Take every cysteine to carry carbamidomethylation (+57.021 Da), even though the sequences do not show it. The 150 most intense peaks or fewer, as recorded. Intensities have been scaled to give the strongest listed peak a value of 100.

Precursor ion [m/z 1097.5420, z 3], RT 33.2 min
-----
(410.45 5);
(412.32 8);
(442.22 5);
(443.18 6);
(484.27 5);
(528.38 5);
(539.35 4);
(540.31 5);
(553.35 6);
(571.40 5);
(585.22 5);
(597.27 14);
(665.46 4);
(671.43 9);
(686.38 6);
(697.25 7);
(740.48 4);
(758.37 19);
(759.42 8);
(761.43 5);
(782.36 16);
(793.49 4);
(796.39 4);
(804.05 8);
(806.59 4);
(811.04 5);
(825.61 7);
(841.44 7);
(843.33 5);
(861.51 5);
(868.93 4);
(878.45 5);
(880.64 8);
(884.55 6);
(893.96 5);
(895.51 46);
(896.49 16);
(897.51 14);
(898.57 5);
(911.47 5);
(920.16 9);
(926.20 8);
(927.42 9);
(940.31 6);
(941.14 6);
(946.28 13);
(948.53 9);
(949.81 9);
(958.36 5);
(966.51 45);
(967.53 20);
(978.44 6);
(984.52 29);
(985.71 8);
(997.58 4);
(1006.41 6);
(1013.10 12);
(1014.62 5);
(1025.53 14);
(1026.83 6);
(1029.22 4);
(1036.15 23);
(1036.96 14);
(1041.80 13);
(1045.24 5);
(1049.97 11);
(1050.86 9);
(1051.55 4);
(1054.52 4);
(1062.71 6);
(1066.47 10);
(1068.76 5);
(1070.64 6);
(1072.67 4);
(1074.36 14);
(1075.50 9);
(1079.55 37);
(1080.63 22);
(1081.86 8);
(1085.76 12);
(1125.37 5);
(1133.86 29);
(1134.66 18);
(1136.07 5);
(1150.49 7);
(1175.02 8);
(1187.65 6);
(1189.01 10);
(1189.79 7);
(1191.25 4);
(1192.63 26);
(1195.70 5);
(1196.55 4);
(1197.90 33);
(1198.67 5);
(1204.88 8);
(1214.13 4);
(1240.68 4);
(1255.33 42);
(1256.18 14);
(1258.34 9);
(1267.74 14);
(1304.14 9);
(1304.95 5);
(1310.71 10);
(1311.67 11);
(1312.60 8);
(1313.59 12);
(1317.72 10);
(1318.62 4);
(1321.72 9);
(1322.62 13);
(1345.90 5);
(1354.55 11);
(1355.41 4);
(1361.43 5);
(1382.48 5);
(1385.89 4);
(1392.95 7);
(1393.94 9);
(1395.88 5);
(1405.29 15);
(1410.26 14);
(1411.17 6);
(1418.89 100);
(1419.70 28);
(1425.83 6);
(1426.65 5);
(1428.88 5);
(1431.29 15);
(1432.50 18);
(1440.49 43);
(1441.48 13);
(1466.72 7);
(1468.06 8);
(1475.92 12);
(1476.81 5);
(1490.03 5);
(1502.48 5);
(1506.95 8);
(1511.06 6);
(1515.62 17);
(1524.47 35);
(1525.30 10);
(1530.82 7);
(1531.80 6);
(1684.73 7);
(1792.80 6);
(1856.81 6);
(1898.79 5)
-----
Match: ALGVNPDDDKPSGSSDETLAELIAHSSTAPAPK [0.99]
Molecular formula: C139H224N38O54
Calculated mass: 3289.5950 Da
Precursor error: +2.8 ppm
Matched intensity: 48%
Protein match: Long-chain-fatty-acid--CoA ligase FadD13 (fadD2, P95227)
Position in protein: 184-216
Neutral mass: 3289.604 Da
Stretches of unproven order: A1-L2, G3-V4, P6-D8, P11-S12, S14-E17, T18-L19, T28-A29, P30-A31, P32-K33
Fragment assignments: {"1418.89": "y28²⁺", "895.51": "y9", "966.51": "y10", "1440.49": "b29²⁺", "1255.33": "y25²⁺", "1079.55": "y11", "1524.47": "b31²⁺", "1197.90": "y24²⁺", "1133.86": "y23²⁺", "984.52": "y29³⁺", "1192.63": "y12", "1036.15": "y31³⁺", "1080.63": "y11 iso1", "967.53": "y10 iso1", "758.37": "y8", "896.49": "y9 iso1", "782.36": "b8", "1431.29": "b29-H2O²⁺", "1025.53": "b10", "946.28": "y28³⁺", "1041.80": "y21²⁺", "1475.92": "y29²⁺", "1013.10": "y20²⁺", "1354.55": "b27²⁺", "1049.97": "b21²⁺", "1310.71": "b26²⁺", "949.81": "b19²⁺", "671.43": "y7", "1321.72": "y13", "948.53": "y10-H2O", "804.05": "y16²⁺", "412.32": "y4", "759.42": "y8 iso1", "1684.73": "b17", "878.45": "y9-NH3", "1898.79": "b19"}

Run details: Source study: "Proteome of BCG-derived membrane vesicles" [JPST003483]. The sample was sourced from Mycobacterium tuberculosis variant bovis BCG. Enzyme: trypsin. MS used: LTQ Orbitrap Velos Pro. Fragments were measured at unit resolution, so match them within 0.5 m/z.